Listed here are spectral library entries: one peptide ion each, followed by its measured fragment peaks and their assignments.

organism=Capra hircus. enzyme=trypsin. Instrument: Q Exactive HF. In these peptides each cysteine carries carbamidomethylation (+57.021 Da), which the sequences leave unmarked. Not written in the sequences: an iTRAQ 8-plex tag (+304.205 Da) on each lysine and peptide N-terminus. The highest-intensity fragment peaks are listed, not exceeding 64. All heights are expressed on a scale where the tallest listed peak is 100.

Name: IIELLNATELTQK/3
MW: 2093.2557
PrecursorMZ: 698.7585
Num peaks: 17
102.056 17 immonium E
104.572 16
171.311 29
201.182 16
305.209 18
344.243 17
418.293 52 b1
451.316 58 y1
513.390 18
531.382 35 b2
660.424 100 b3
660.552 23
680.425 44 y3
773.509 73 b4
793.504 25 y4
886.594 34 b5
1337.787 16
Estimated probability: 0.99